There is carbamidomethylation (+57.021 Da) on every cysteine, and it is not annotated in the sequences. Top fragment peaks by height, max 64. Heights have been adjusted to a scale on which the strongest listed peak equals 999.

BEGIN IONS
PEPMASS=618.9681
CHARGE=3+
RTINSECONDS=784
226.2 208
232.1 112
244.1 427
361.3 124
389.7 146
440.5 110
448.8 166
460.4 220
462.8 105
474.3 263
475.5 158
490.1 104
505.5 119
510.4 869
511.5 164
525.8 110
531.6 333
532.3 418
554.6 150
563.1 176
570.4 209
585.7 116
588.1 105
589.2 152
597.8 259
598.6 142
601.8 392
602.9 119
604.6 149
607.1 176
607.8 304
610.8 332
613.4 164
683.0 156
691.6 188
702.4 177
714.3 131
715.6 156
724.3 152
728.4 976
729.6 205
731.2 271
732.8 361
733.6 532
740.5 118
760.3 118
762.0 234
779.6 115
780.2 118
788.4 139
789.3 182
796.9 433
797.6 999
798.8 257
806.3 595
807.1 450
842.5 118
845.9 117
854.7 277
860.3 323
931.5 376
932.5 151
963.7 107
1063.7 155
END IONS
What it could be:
1. FDKNKYQAEQETEPK (confidence 0.99)
Elemental formula: C81H123N21O29
Calculated monoisotopic mass: 1853.8796 Da
Precursor error: +1.6 ppm
Intensity explained: 29%
Cleavages seen: 7 of 14
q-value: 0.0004
From protein: Translation initiation factor IF-2 (infB, A0ABY6HJ70)
Location: 50-64
Stretches of unproven order: F1-D2, N4-Q7, Q10-E11, T12-E13, P14-K15
Identified fragments: 226.2 = y2-H2O+, 244.1 = y2+, 462.8 = b7++, 474.3 = y4+, 531.6 = y13+++, 563.1 = b9++, 691.6 = b11++, 714.3 = y6-NH3+, 731.2 = y6+, 732.8 = y12++, 796.9 = y13++, 806.3 = b13++, 854.7 = y14++ or b14++, 860.3 = y7+, 931.5 = y8+, 932.5 = y8+ M+1

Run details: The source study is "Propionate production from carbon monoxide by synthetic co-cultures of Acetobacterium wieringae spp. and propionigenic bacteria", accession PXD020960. Species listed for the study: Acetobacterium wieringae and Anaerotignum neopropionicum DSM 3847. Experimental condition: strain: Acetobacterium wieringae strain JM + Anaerotignum neopropionicum DSM 3847; material: cell pellet; treatment: carbon monoxide with 20 mM acetate; medium: basal medium with 1 mM formate, 0.1 g/L yeast extract, 20 mM acetate, CO/N2/CO2 (50:30:20) headspace; time: day 15; extract: SDS lysate, in-gel trypsin digest; fraction: gel slice 2. The digesting enzyme was trypsin. Acquisition details: instrument LTQ Orbitrap, fragmentation CID. The fragment scans are low resolution (about ±0.5 m/z).